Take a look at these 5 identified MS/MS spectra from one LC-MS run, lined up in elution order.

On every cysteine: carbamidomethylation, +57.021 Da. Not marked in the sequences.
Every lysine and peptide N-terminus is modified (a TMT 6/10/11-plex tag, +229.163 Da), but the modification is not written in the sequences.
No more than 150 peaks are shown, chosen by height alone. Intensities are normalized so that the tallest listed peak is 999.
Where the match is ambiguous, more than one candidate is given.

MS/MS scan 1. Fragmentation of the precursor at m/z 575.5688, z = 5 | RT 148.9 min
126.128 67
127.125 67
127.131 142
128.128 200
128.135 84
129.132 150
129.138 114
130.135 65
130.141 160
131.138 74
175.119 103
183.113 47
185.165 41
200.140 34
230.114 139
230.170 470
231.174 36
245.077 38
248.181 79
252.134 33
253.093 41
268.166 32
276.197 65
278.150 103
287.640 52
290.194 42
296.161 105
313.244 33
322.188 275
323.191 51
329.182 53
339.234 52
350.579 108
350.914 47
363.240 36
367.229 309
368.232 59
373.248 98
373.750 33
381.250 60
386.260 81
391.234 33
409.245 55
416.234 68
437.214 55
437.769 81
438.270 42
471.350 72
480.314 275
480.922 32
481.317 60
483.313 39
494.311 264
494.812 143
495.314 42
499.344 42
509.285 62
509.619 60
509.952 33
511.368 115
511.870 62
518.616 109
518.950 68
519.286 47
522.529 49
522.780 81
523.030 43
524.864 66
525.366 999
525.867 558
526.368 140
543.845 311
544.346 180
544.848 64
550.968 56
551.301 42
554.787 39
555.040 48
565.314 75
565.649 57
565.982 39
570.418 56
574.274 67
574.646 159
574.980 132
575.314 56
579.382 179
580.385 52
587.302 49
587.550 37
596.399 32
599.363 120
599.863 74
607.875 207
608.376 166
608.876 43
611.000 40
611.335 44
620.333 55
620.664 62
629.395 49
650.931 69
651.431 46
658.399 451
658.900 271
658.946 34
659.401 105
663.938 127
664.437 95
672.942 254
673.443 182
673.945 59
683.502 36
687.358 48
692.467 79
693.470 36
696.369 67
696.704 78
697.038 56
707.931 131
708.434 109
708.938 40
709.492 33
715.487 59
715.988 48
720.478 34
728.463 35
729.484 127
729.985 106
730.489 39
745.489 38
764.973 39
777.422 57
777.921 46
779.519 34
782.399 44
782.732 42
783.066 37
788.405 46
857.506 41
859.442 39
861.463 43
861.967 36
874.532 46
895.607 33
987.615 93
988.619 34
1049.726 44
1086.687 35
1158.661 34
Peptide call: HIVLKPPTIVTQVIEVNKR isolated at M+2
Confidence: confident, 99%
Bonds covered: 14 of 18
Protein match: Collagen alpha-3(VI) chain (COL6A3, P12111)
Taxon: Homo sapiens
Observed mass: 2872.808 Da (M+2 peak)
Peak identities:
175.119: y1
745.489: y4
373.248: y4^2
874.532: y5
437.769: y5^2
987.615: y6
494.311: y6^2
1086.687: y7
543.845: y7^2
607.875: y8^2
658.399: y9^2
707.931: y10^2
367.229: b1
480.314: b2
579.382: b3
290.194: b3^2
692.467: b4
1049.726: b5
525.366: b5^2
350.579: b5^3
672.942: b8^2
729.484: b9^2
629.395: y3-NH3
728.463: y4-NH3
857.506: y5-NH3
599.363: y8-NH3^2
663.938: b8-H2O^2
720.478: b9-H2O^2
339.234: a1
230.114: int(TQ)
278.150: int(PPT-H2O)
296.161: int(PPT)
329.182: int(VTQ)
409.245: int(PPTI)
471.350: int(LK)
570.418: int(VLK)
683.502: int(IVLK)
230.170: whole tag
126.128: reporter ion
127.125: reporter ion
127.131: reporter ion
128.128: reporter ion
128.135: reporter ion
129.132: reporter ion
129.138: reporter ion
130.135: reporter ion
130.141: reporter ion
131.138: reporter ion
231.174: whole tag isotope
350.914: b5^3 isotope
368.232: b1 isotope
373.750: y4^2 isotope
438.270: y5^2 isotope
481.317: b2 isotope
494.812: y6^2 isotope
495.314: y6^2 2nd isotope
525.867: b5^2 isotope
526.368: b5^2 2nd isotope
544.346: y7^2 isotope
544.848: y7^2 2nd isotope
580.385: b3 isotope
599.863: y8-NH3^2 isotope
608.376: y8^2 isotope
608.876: y8^2 2nd isotope
658.900: y9^2 isotope
659.401: y9^2 2nd isotope
664.437: b8-H2O^2 isotope
673.443: b8^2 isotope
673.945: b8^2 2nd isotope
693.470: b4 isotope
708.434: y10^2 isotope
708.938: y10^2 2nd isotope
729.985: b9^2 isotope
730.489: b9^2 2nd isotope
988.619: y6 isotope

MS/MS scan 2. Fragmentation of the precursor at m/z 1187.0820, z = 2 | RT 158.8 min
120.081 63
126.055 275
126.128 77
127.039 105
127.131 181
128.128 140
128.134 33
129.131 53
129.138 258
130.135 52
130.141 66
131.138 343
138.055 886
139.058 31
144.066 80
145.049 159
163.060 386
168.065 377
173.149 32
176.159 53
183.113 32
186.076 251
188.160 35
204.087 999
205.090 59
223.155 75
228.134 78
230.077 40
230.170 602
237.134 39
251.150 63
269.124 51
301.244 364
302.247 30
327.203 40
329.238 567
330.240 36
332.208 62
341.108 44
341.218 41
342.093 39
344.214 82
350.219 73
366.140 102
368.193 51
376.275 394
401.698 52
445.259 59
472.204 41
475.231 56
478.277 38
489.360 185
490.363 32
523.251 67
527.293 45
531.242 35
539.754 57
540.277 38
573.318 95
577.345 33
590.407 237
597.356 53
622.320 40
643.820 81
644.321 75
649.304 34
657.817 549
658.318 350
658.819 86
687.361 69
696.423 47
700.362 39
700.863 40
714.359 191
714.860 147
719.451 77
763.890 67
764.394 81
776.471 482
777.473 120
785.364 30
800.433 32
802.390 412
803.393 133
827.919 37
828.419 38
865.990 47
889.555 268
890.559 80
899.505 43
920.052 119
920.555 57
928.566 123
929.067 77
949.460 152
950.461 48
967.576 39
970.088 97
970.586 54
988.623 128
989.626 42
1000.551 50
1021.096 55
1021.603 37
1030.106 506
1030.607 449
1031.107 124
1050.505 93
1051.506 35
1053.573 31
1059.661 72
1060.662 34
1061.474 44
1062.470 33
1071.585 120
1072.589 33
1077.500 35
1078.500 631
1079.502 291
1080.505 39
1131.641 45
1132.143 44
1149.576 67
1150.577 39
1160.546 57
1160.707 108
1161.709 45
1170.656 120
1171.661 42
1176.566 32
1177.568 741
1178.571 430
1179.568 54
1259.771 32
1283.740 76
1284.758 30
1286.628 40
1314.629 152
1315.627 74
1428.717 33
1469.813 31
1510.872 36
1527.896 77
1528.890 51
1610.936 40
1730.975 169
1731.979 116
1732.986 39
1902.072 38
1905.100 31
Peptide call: NTQNDFEVHIVQVENDEI isolated at M+1
Confidence: confident, 99%
Bonds covered: 12 of 17
Protein match: Cell growth regulator with EF hand domain protein 1 (CGREF1, Q99674)
Taxon: Homo sapiens
Observed mass: 2372.149 Da (M+1 peak)
Peak identities:
344.214: b1
445.259: b2
573.318: b3
687.361: b4
802.390: b5
949.460: b6
1078.500: b7
1177.568: b8
1314.629: b9
657.817: b9^2
714.359: b10^2
763.890: b11^2
827.919: b12^2
472.204: y4-H2O
785.364: b5-NH3
1061.474: b7-NH3
1160.546: b8-NH3
649.304: b9-NH3^2
1050.505: a7
1149.576: a8
1286.628: a9
327.203: int(VQV)
341.218: int(IVQ)
350.219: int(VHI)
478.277: int(HIVQ)
120.081: Imm-F
230.170: whole tag
126.128: reporter ion
127.131: reporter ion
128.128: reporter ion
128.134: reporter ion
129.131: reporter ion
129.138: reporter ion
130.135: reporter ion
130.141: reporter ion
131.138: reporter ion
658.318: b9^2 isotope
658.819: b9^2 2nd isotope
714.860: b10^2 isotope
764.394: b11^2 isotope
803.393: b5 isotope
828.419: b12^2 isotope
950.461: b6 isotope
1051.506: a7 isotope
1062.470: b7-NH3 isotope
1079.502: b7 isotope
1080.505: b7 2nd isotope
1150.577: a8 isotope
1178.571: b8 isotope
1179.568: b8 2nd isotope
1315.627: b9 isotope

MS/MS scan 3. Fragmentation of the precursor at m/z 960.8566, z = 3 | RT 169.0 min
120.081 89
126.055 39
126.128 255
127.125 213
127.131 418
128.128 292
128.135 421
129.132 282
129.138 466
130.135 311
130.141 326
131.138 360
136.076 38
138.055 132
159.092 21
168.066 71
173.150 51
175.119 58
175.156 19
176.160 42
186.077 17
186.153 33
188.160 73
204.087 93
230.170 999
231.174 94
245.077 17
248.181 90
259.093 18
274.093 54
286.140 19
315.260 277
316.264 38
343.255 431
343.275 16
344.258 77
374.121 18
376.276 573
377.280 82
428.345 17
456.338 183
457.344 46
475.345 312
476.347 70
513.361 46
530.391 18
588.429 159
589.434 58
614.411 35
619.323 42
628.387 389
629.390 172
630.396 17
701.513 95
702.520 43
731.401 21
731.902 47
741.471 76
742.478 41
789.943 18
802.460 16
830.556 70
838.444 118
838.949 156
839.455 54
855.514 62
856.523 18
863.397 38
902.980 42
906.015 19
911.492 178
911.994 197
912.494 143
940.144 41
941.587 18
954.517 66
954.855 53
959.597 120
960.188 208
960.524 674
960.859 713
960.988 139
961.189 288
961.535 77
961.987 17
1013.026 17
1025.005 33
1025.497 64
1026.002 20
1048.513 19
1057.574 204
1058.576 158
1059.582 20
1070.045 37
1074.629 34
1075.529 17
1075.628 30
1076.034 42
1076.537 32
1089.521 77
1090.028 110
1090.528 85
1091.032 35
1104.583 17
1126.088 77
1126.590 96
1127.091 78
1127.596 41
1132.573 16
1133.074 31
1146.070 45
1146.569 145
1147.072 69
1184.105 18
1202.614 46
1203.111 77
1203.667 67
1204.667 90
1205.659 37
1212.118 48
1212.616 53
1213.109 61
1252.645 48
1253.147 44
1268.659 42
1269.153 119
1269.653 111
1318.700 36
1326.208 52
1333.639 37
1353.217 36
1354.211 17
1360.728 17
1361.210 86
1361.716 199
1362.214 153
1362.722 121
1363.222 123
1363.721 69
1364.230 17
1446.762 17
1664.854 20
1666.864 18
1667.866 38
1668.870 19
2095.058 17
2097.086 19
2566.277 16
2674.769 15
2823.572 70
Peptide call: ILGDINSDFTRVDEDEEIIVK isolated at M+2
Confidence: confident, 99%
Bonds covered: 16 of 20
Protein match: Vacuolar fusion protein CCZ1 homolog (CCZ1, P86791)
Taxon: Homo sapiens
Observed mass: 2879.548 Da (M+2 peak)
Peak identities:
376.276: y1
475.345: y2
588.429: y3
701.513: y4
830.556: y5
1074.629: y7
1203.667: y8
1318.700: y9
911.492: y13^2
1126.088: y17^2
1212.118: y19^2
1268.659: y20^2
343.255: b1
456.338: b2
513.361: b3
628.387: b4
741.471: b5
855.514: b6
1057.574: b8
731.401: b11^2
838.444: b13^2
1025.005: b16^2
1089.521: b17^2
1146.070: b18^2
1202.614: b19^2
941.587: y6-H2O
1203.111: y19-H2O^2
315.260: a1
428.345: a2
954.517: precursor-NH3^3
960.188: precursor^3
245.077: int(DE)
259.093: int(EE)
286.140: int(LGD)
374.121: int(EDE)
120.081: Imm-F
230.170: whole tag
126.128: reporter ion
127.125: reporter ion
127.131: reporter ion
128.128: reporter ion
128.135: reporter ion
129.132: reporter ion
129.138: reporter ion
130.135: reporter ion
130.141: reporter ion
131.138: reporter ion
231.174: whole tag isotope
316.264: a1 isotope
344.258: b1 isotope
377.280: y1 isotope
457.344: b2 isotope
476.347: y2 isotope
589.434: y3 isotope
629.390: b4 isotope
630.396: b4 2nd isotope
702.520: y4 isotope
731.902: b11^2 isotope
742.478: b5 isotope
838.949: b13^2 isotope
839.455: b13^2 2nd isotope
856.523: b6 isotope
911.994: y13^2 isotope
912.494: y13^2 2nd isotope
954.855: precursor-NH3^3 isotope
960.524: precursor^3 isotope
960.859: precursor^3 2nd isotope
961.189: precursor^3 3rd isotope
1058.576: b8 isotope
1059.582: b8 2nd isotope
1075.628: y7 isotope
1090.028: b17^2 isotope
1090.528: b17^2 2nd isotope
1091.032: b17^2 3rd isotope
1126.590: y17^2 isotope
1127.091: y17^2 2nd isotope
1127.596: y17^2 3rd isotope
1146.569: b18^2 isotope
1147.072: b18^2 2nd isotope
1204.667: y8 isotope
1212.616: y19^2 isotope
1213.109: y19^2 2nd isotope
1269.153: y20^2 isotope
1269.653: y20^2 2nd isotope

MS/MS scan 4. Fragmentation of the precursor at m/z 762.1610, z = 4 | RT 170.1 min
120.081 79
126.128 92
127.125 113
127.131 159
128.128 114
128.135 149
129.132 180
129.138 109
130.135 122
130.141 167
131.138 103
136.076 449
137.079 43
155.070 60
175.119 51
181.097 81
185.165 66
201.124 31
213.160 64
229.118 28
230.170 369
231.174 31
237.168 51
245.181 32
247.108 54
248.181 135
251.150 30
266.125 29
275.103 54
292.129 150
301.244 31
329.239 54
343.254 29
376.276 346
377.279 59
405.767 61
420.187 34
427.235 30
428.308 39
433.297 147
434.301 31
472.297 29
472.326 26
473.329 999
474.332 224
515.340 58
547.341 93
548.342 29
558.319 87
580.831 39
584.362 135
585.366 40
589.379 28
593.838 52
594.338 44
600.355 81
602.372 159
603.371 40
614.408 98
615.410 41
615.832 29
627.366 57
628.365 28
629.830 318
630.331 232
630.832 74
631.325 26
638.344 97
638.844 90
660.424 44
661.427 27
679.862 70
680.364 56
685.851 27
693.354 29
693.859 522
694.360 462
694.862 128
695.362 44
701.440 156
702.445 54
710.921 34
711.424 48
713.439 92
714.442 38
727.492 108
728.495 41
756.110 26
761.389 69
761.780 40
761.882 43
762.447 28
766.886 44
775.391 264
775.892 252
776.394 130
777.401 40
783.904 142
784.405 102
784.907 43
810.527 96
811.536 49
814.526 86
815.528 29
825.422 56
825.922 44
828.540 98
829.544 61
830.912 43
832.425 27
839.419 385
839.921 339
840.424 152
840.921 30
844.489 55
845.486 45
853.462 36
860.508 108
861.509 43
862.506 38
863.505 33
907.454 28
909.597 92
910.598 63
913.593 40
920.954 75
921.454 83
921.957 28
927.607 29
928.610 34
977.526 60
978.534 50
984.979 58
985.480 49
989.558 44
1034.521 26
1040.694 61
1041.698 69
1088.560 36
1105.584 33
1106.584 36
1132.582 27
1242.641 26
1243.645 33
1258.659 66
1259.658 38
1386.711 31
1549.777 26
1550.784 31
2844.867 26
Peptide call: LEQLFEM(+15.99)ADQYQYQVVLVEPK isolated at M+1
Confidence: fairly confident, 95%
Bonds covered: 12 of 20
Protein match: 2',3'-cyclic-nucleotide 3'-phosphodiesterase (CNP, P09543)
Taxon: Homo sapiens
Observed mass: 3044.615 Da (M+1 peak)
Peak identities:
376.276: y1
473.329: y2
237.168: y2^2
602.372: y3
701.440: y4
814.526: y5
913.593: y6
343.254: b1
472.297: b2
600.355: b3
713.439: b4
860.508: b5
989.558: b6
584.362: y3-H2O
1258.659: b9-CH4SO
1386.711: b10-CH4SO
1549.777: b11-CH4SO
420.187: int(QYQ)
120.081: Imm-F
136.076: Imm-Y
230.170: whole tag
126.128: reporter ion
127.125: reporter ion
127.131: reporter ion
128.128: reporter ion
128.135: reporter ion
129.132: reporter ion
129.138: reporter ion
130.135: reporter ion
130.141: reporter ion
131.138: reporter ion
137.079: Imm-Y isotope
231.174: whole tag isotope
377.279: y1 isotope
474.332: y2 isotope
585.366: y3-H2O isotope
603.371: y3 isotope
702.445: y4 isotope
714.442: b4 isotope
815.528: y5 isotope
861.509: b5 isotope
862.506: b5 2nd isotope
863.505: b5 3rd isotope
1259.658: b9-CH4SO isotope
1550.784: b11-CH4SO isotope

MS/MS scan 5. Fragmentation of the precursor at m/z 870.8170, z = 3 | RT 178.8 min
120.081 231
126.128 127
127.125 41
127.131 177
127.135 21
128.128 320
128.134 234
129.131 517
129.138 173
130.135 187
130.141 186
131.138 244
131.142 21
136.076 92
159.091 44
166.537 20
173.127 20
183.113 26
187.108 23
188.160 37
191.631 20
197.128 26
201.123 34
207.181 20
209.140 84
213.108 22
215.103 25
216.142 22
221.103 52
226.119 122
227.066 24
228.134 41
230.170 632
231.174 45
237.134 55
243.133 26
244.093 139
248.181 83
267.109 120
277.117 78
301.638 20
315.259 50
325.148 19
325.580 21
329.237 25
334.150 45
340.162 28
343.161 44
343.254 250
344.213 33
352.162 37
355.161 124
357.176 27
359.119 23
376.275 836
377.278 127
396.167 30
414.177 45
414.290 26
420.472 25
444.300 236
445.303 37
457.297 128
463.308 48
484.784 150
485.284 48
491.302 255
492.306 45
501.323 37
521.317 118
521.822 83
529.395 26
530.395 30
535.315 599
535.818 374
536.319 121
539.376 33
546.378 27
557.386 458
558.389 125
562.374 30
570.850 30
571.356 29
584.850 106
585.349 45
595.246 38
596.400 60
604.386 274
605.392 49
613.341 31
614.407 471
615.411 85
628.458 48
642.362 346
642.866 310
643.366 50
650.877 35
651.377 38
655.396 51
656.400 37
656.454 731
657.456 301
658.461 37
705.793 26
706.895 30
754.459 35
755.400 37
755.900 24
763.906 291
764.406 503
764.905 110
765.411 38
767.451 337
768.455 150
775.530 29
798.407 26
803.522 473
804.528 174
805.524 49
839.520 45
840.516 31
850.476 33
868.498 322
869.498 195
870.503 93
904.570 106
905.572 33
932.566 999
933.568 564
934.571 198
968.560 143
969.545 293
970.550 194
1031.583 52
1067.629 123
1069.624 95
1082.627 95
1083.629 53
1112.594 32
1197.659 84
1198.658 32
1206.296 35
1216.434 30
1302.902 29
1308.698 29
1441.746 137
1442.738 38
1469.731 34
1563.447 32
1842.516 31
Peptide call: LTLVFEHVDQDLTTYLDK isolated at M+2
Confidence: confident, 98%
Bonds covered: 17 of 17
Protein match: Cyclin-dependent kinase 6 (CDK6, Q00534)
Taxon: Homo sapiens
Observed mass: 2609.429 Da (M+2 peak)
Peak identities:
376.275: y1
491.302: y2
604.386: y3
767.451: y4
868.498: y5
969.545: y6
1082.627: y7
1197.659: y8
343.254: b1
444.300: b2
557.386: b3
656.454: b4
803.522: b5
932.566: b6
1069.624: b7
535.315: b7^2
584.850: b8^2
642.362: b9^2
763.906: b11^2
1308.698: y9-NH3
539.376: b3-H2O
755.400: b11-NH3^2
315.259: a1
529.395: a3
628.458: a4
775.530: a5
904.570: a6
187.108: int(VD-CO)
209.140: int(HV-CO)
215.103: int(VD)
237.134: int(HV)
244.093: int(DQ)
267.109: int(EH)
277.117: int(FE)
343.161: int(VDQ)
352.162: int(HVD)
357.176: int(QDL)
359.119: int(DQD)
396.167: int(FEH-H2O)
414.177: int(FEH)
120.081: Imm-F
136.076: Imm-Y
230.170: whole tag
126.128: reporter ion
127.125: reporter ion
127.131: reporter ion
127.135: reporter ion
128.128: reporter ion
128.134: reporter ion
129.131: reporter ion
129.138: reporter ion
130.135: reporter ion
130.141: reporter ion
131.138: reporter ion
131.142: reporter ion
231.174: whole tag isotope
377.278: y1 isotope
445.303: b2 isotope
492.306: y2 isotope
530.395: a3 isotope
535.818: b7^2 isotope
536.319: b7^2 2nd isotope
558.389: b3 isotope
585.349: b8^2 isotope
605.392: y3 isotope
642.866: b9^2 isotope
643.366: b9^2 2nd isotope
657.456: b4 isotope
658.461: b4 2nd isotope
755.900: b11-NH3^2 isotope
764.406: b11^2 isotope
764.905: b11^2 2nd isotope
765.411: b11^2 3rd isotope
768.455: y4 isotope
804.528: b5 isotope
805.524: b5 2nd isotope
869.498: y5 isotope
870.503: y5 2nd isotope
905.572: a6 isotope
933.568: b6 isotope
934.571: b6 2nd isotope
970.550: y6 isotope
1083.629: y7 isotope
1198.658: y8 isotope

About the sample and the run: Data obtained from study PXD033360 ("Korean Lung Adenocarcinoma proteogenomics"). The material is from Homo sapiens. Digestion: trypsin. Mass spectrometer Q Exactive, fragmentation HCD.